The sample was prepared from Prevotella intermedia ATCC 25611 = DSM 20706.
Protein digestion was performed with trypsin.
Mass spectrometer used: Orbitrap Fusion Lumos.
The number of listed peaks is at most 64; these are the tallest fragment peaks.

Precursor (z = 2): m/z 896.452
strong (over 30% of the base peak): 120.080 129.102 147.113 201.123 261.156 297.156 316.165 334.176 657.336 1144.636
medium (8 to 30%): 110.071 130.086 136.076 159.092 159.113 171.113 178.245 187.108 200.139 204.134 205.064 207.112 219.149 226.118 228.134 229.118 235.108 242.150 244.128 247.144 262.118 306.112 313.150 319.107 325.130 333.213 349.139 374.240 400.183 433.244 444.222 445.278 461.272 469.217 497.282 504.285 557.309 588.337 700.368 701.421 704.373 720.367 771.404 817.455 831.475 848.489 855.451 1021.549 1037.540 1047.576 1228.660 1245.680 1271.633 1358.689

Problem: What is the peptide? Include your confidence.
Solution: DLNGM[+15.9949]TPAQFLE[+14.0157]ALNK
Estimated probability: 90%
Other contenders: -

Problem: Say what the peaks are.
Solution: immonium F 120.080; y10 1144.636; y2 261.156; y1 147.113; a2 201.123; y1-H2O 129.102; internal PAQ 297.156; y4 445.278; b2 229.118; y5 588.337; b4 400.183; internal PAQFL 557.309; y7 848.489; y6 701.421; internal PAQF 444.222; y1-NH3 130.086; internal PAQFLE[+14.0157] 700.368; y3 374.240; internal GM[+15.9949]T 306.112; internal NGM[+15.9949] 319.107; y2-NH3 244.128; y9 1047.576; y11 1245.680; y11-NH3 1228.660

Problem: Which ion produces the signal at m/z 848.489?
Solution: The ion y7 accounts for m/z 848.489: the last 7 residues (FLEALNK), charge 1+.

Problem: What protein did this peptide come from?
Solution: DUF1015 domain-containing protein (CTM62_02790, A0A2D3L5B7), residues 262 to 277 (shared; other genes: 8).

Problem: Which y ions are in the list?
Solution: y1, y2, y3, y4, y5, y6, y7, y9, y10 and y11.

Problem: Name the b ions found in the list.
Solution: b2 and b4.